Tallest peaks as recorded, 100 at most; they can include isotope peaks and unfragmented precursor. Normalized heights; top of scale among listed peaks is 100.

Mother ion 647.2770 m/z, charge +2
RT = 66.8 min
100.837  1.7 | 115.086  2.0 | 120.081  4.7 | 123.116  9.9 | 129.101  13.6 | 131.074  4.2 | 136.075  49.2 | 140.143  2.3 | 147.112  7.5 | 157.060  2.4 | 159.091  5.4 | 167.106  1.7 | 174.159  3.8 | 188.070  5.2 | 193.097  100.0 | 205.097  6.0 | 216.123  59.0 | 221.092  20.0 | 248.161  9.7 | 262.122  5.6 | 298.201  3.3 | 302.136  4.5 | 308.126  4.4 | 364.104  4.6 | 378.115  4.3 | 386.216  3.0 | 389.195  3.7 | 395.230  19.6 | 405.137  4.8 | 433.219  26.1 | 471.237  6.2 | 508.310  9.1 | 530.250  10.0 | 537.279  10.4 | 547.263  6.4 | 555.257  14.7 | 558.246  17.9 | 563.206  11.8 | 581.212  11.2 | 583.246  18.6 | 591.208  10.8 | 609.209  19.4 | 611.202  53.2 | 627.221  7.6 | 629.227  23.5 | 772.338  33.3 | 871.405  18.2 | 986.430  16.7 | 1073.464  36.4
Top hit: GYSDVC[Methylthio]DIFTK
Est. probability: 99%
Modifications: methylthio (MMTS) blocking on C6; Chemical formula: C56H84N12O19S2; Calculated monoisotopic mass: 1292.5417 Da; Mass error: -1.7 ppm; Matched intensity: 49%; Species: Saccharomyces cerevisiae; Observed mass: 1292.539 Da; Order not shown by the fragments: G1-Y2, C6-D7
Annotated peaks:
ion	m/z
y1	147.112
y2	248.161
y3	395.230
y4	508.310
y6	772.338
y7	871.405
y8	986.430
y9	1073.464
b2	221.092
b3	308.126
y1-H2O	129.101
b4-H2O	405.137
a2	193.097
internal-SDV	302.136
internal-C[Methylthio]DI	378.115
imm. F	120.081
imm. Y	136.075

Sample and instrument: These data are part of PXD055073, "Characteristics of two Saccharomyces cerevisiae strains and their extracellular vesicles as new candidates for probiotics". The biological material was derived from Saccharomyces cerevisiae. Experimental condition: material: extracellular vesicles. Protease used: trypsin. Recorded on Q Exactive.